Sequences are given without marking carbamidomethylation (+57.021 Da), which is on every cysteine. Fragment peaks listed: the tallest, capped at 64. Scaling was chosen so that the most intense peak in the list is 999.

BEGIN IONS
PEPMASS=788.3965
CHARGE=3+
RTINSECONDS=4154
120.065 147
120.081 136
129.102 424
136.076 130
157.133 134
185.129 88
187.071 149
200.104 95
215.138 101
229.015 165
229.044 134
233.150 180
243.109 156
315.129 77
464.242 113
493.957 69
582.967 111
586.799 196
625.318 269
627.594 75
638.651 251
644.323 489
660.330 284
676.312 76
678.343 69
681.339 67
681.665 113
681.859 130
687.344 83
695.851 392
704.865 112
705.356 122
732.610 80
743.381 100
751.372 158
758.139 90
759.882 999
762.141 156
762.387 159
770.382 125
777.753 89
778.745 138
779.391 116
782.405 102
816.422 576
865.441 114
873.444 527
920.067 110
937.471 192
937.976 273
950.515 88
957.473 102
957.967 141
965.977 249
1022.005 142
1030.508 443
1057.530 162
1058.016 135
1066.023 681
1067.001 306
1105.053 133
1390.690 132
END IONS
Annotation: y1 +T at 120.065 | y2 +I at 233.150 | b11^2 at 586.799 | b12^2 +F at 660.330 | b13 +A at 1390.690 | b13^2 at 695.851 | b14^2 +Q at 759.882 | b15^2 +L at 816.422 | b16^2 +N at 873.444 | b17^2 +Q at 937.471 | b18^2 +G at 965.977 | b19^2 +E at 1030.508 | b20^2 +A at 1066.023 | y2-H2O at 215.138 | b13-NH3^2 at 687.344 | b14-NH3^2 at 751.372 | b18-NH3^2 at 957.473 | internal AL-CO at 157.133 | internal AL at 185.129 | internal GE at 187.071 | internal AQ at 200.104 | internal NQ at 243.109 | internal QGE at 315.129 | immonium F at 120.081 | b17^2+i at 937.976 | b18-NH3^2+i at 957.967
Putative peptide: KEESSPSRSALFAQLNQGEAIT [99%]
Molecular formula: C100H163N29O37 | Calculated mass: 2362.1765 Da | From protein: Adenylyl cyclase-associated protein 2 (CAP2, P40123) | Residues: 253-274 | Neutral mass: 2362.168 Da | Stretches of unproven order: K1-L11

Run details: The sample comes from Homo sapiens. Recorded for this sample: material: frontal cortex; clinical group: Alzheimer's disease. Digestion enzyme: Lys-N. Which instrument and fragmentation? Orbitrap Eclipse and HCD.